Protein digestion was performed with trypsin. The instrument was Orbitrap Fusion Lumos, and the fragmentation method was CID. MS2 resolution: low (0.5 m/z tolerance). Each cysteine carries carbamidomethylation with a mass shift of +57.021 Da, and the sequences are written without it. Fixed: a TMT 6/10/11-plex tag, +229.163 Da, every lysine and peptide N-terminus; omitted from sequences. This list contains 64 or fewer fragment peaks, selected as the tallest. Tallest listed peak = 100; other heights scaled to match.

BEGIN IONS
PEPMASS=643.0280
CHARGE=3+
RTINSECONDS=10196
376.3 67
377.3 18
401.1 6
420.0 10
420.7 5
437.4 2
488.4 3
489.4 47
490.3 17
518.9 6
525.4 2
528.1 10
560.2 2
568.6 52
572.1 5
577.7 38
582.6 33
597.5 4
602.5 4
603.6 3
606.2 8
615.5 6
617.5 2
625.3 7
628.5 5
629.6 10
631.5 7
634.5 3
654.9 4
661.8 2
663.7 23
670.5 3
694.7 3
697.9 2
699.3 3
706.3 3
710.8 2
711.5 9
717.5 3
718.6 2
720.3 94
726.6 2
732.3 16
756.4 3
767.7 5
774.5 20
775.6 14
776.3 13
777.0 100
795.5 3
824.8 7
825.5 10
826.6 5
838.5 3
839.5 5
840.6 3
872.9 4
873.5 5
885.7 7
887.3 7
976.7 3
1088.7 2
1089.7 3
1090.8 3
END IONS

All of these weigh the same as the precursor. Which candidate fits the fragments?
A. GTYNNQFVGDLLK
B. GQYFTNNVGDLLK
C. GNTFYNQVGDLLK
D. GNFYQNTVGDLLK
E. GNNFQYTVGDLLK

D, which is GNFYQNTVGDLLK. Matched b and y ions per candidate: 8 for A, 9 for B, 8 for C, 11 for D and 8 for E.

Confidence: 0.99
Labelled peaks:
y1	376.3
y1 isotope	377.3
y6 2+	437.4
y2	489.4
y2 isotope	490.3
b7 2+	528.1
b8-H2O 2+	568.6
b8 2+	577.7
y3	602.5
b9 2+	606.2
b10 2+	663.7
b4	711.5
y4	717.5
b11 2+	720.3
y5	774.5
b5	839.5
b5 isotope	840.6
y6	873.5
y8	1088.7